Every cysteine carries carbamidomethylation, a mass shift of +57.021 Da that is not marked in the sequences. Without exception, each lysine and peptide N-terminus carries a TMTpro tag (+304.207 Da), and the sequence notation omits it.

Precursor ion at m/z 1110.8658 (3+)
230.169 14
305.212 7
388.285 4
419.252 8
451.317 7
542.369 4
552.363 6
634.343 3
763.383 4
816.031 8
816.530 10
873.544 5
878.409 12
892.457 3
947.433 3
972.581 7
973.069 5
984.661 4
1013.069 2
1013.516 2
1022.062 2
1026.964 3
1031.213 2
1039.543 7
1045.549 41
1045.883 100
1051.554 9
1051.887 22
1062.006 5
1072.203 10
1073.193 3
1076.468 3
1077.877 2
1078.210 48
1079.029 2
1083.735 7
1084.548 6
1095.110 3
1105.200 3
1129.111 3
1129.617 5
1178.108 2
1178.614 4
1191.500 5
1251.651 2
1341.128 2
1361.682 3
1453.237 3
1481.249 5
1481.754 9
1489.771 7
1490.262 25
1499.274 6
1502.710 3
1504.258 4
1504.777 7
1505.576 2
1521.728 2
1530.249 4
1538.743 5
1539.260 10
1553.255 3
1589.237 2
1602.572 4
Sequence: NSQEDS[+79.9663]EDS[+79.9663]EDKDVKTK, probability 99%
Elemental formula: C108[13C]28H226N26[15N]8O56P2
Explained intensity: 31%
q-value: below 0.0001
Precursor neutral mass: 3329.576 Da
Fragment matches: intact tag 305.212, b1 419.252, y1 451.317, y4^2 542.369, y2 552.363, b3 634.343, b4 763.383, y6^2 816.031, y6^2 isotope 816.530, y7^2 873.544, b5 878.409, b6-98 947.433, y9-98^2 972.581, y3 984.661, b7-98 1076.468, p-98^3 1078.210, y4 1083.735, p-17^3 1105.200, y12-98^2 1178.108, y12-98^2 isotope 1178.614, b8-98 1191.500, b15-98^2 1341.128, b11-98 1602.572

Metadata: The study covers Homo sapiens and Bos taurus. Conditions of this sample: strain: Expi293; material: cell line tryptic peptides; treatment: pooled quench conditions; extract: phosphopeptide enriched (Zr IMAC); pooled channels: Tris, hydroxylamine, methylamine quench. enzyme=trypsin. For these measurements the instrument was Orbitrap Ascend and fragmentation was done by HCD.